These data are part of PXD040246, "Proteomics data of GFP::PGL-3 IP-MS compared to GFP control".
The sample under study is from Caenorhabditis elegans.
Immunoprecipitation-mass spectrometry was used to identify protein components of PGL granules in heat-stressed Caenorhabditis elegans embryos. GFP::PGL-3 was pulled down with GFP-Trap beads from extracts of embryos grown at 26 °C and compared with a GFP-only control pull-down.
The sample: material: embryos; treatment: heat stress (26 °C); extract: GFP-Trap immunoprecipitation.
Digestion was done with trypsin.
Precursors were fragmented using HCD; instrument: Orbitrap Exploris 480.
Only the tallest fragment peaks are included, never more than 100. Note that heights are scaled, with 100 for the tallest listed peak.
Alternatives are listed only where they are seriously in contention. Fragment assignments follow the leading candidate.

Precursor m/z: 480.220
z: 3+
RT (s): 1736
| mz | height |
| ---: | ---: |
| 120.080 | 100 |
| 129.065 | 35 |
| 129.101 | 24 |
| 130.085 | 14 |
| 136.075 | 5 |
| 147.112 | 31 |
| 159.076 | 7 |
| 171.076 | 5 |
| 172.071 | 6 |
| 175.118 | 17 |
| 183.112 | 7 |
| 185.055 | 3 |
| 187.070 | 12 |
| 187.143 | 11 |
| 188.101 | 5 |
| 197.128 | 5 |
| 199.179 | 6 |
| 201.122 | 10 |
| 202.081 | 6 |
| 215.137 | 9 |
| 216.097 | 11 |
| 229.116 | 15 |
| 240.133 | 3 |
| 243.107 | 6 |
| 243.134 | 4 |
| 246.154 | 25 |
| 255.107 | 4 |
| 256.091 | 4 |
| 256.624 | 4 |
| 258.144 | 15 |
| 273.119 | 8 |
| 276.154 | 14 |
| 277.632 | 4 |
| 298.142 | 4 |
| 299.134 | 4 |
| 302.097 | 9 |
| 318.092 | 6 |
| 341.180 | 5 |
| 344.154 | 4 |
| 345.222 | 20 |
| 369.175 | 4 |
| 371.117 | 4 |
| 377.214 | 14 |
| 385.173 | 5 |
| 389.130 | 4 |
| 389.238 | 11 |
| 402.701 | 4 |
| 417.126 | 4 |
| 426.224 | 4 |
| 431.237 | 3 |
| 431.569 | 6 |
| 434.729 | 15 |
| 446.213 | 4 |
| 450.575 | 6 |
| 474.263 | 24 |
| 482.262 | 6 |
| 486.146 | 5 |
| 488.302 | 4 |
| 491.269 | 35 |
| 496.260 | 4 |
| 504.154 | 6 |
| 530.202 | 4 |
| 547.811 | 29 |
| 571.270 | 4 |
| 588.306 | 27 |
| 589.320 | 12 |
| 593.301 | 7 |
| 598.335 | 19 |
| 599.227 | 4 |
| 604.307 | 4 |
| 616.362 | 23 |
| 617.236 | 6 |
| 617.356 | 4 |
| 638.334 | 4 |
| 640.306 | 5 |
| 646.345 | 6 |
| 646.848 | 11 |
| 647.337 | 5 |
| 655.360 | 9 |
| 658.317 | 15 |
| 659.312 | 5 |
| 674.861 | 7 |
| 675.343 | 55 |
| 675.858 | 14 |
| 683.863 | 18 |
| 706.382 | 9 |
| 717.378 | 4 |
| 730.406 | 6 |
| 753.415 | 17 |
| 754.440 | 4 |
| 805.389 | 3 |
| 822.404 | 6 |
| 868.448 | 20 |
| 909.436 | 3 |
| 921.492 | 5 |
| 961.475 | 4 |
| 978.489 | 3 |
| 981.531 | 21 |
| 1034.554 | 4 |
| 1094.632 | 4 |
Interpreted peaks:
mz,ion
120.08,imm(F)
175.12,y1
201.12,a2
229.12,b2
246.15,y2
302.10,internal DAD
318.09,internal DDS
345.22,y3
389.13,internal ADDS
402.70,y7-H2O++
446.21,y8-H2O++
474.26,y4
530.20,b5
588.31,y5
599.23,b6-H2O
617.24,b6
658.32,y6-NH3
675.34,y6
822.40,y7
909.44,y8
Peptide candidates: {"IDADDSFSNEVAR": "very high"}
Modified residues: none | Intensity explained: 34% | Bonds covered: 9 of 12 | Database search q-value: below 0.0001 | Residues whose order the peaks leave open: I1-D2, A3-D5